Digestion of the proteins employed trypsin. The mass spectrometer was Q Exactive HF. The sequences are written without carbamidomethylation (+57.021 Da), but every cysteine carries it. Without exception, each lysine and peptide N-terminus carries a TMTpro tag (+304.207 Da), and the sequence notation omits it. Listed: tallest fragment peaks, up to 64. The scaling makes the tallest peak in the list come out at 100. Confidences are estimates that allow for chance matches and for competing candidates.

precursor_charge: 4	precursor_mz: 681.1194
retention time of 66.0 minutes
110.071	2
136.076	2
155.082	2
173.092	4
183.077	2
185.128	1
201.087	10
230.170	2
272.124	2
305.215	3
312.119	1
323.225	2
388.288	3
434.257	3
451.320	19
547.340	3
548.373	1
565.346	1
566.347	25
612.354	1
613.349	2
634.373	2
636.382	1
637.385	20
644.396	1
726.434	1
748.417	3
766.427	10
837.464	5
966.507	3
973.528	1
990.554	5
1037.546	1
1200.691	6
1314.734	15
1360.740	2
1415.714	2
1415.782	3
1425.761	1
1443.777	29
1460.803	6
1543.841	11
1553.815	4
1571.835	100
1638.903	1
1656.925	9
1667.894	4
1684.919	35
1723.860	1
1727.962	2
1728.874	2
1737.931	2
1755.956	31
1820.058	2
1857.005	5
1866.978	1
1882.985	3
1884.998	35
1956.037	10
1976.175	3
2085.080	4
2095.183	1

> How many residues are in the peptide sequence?
Length: 19 residues.

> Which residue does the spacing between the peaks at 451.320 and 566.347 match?
The gap comes to 115.027. The residue that fits is aspartate (D), residue mass 115.027.

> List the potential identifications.
ELSAERPLNEQIAEAEADK (99%)

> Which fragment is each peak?
internal AE-28: 173.092
internal AE-18: 183.077
internal IA: 185.128
internal AE: 201.087
internal AEA: 272.124
intact tag: 305.215
b1: 434.257
y1: 451.320
b2: 547.340
y2: 566.347
b3: 634.373
y3: 637.385
y4-18: 748.417
y4: 766.427
y5: 837.464
y6: 966.507
b6-17: 973.528
b6: 990.554
y7: 1037.546
b8: 1200.691
b9: 1314.734
a10: 1415.782
b10-18: 1425.761
b10: 1443.777
a11: 1543.841
b11-18: 1553.815
b11: 1571.835
a12: 1656.925
b12-17: 1667.894
b12: 1684.919
a13: 1727.962
b13-18: 1737.931
b13: 1755.956
a14: 1857.005
b14-18: 1866.978
b14: 1884.998
b15: 1956.037
b16: 2085.080